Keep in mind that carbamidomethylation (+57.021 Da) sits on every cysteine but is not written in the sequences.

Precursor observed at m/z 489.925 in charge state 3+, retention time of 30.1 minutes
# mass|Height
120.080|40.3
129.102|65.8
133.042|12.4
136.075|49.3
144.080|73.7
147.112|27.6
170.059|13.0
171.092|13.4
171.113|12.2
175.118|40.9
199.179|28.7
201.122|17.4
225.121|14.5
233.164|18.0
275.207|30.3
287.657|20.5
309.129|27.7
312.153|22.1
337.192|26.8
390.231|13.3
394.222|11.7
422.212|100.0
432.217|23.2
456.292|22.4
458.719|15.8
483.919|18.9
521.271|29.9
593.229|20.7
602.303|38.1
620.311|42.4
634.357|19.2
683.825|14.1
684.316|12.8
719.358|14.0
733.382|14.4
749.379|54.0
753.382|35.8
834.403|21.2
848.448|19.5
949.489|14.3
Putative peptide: HGNLPTVDIMDKK
Posterior probability: 99%
Alternatives: none found
Chemical formula: C63H106N18O20S | Monoisotopic mass: 1466.7551 Da | Matched intensity: 49% | Bonds covered: 10 of 12 | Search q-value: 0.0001 | Taxon: Caenorhabditis elegans | Measured neutral mass: 1466.753 Da | Order taken from the database: H1-N3
Ion assignments: 422.212 = b4; 129.102 = y1-H2O; 749.379 = y6; 620.311 = b6; 602.303 = b6-H2O; 275.207 = y2; 521.271 = y4; 309.129 = b3; 147.112 = y1; 834.403 = b8; 848.448 = y7; 634.357 = y5; 483.919 = prec-H2O+++; 201.122 = TV internal; 949.489 = y8; 390.231 = y3

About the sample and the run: Source species: Caenorhabditis elegans. Recorded for this sample: material: embryos; treatment: heat stress (26 °C); extract: GFP-Trap immunoprecipitation. Digest: trypsin. Fragmentation: HCD; instrument: Orbitrap Exploris 480.